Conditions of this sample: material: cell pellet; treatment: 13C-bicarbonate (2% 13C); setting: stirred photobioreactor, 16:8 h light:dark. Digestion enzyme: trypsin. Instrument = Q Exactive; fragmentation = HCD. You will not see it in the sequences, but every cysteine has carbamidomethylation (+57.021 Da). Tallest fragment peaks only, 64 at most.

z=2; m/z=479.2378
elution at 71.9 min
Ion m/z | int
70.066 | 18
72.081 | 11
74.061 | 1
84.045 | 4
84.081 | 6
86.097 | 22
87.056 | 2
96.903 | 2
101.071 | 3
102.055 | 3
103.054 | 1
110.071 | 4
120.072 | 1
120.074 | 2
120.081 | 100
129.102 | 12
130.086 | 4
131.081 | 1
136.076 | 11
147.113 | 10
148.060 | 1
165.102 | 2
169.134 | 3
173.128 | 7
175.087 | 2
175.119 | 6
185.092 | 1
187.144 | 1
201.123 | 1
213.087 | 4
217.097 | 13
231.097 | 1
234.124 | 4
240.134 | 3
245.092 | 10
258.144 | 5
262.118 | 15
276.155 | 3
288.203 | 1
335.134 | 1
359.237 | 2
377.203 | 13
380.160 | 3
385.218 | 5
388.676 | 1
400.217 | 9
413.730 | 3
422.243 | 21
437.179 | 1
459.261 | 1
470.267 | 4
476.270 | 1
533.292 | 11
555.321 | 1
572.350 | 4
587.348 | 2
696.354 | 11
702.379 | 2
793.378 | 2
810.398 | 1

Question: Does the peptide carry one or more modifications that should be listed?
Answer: The answer is no.

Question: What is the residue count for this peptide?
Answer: Number of residues: 8.

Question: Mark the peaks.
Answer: immonium V (72.081), immonium T (74.061), immonium E-H2O (84.045), immonium K-NH3 (84.081), immonium N (87.056), immonium E (102.055), immonium F (120.081), y1-H2O (129.102), y1-NH3 (130.086), immonium Y (136.076), y1 (147.113), VT-CO internal (173.128), VT internal (201.123), TE-H2O internal (213.087), TE internal (231.097), a2 (234.124), b2-NH3 (245.092), y2-H2O (258.144), b2 (262.118), y2 (276.155), NYG internal (335.134), y3 (377.203), y4 (476.270), y5 (533.292), y6 (696.354), y7-NH3 (793.378), y7 (810.398)

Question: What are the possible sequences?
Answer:
* FNYGVTEK | 99%

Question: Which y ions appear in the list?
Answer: y1, y2, y3, y4, y5, y6 and y7.

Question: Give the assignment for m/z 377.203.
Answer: m/z: 377.203 | Ion: y3 | Description: the last 3 residues (TEK), charge 1+